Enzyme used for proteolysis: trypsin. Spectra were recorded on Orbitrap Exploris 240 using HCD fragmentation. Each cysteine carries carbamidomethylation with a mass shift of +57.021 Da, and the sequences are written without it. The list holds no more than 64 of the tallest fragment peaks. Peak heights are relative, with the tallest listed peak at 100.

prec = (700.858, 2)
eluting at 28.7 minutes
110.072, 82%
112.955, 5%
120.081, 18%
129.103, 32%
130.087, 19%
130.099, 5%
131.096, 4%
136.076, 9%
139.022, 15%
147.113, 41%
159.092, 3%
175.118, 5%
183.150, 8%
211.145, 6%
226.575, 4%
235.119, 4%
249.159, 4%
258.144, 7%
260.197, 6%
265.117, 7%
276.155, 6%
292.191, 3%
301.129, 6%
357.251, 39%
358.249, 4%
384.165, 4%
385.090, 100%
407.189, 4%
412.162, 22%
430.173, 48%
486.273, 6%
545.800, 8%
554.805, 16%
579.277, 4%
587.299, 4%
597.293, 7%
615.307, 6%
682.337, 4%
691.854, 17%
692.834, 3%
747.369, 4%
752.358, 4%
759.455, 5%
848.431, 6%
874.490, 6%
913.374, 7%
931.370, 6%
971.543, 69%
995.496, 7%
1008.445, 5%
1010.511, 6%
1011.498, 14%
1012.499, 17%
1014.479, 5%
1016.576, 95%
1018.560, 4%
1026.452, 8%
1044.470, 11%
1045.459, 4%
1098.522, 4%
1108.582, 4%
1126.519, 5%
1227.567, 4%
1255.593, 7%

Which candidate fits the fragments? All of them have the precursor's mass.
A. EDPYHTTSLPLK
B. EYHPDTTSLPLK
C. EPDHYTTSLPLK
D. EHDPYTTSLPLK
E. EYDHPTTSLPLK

Answer: B (EYHPDTTSLPLK).

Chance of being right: 0.99
Matched peaks:
110.072 → imm. H
129.103 → y1-18
130.087 → y1-17
136.076 → imm. Y
147.113 → y1
183.150 → internal-LP-28
211.145 → internal-LP
235.119 → internal-HP
260.197 → y2
265.117 → a2
301.129 → internal-YH
357.251 → y3
412.162 → b3-18
430.173 → b3
486.273 → y9^2
545.800 → y10-18^2
554.805 → y10^2
691.854 → precursor-18^2
759.455 → y7
874.490 → y8
913.374 → b8-18
931.370 → b8
971.543 → y9
1026.452 → b9-18
1044.470 → b9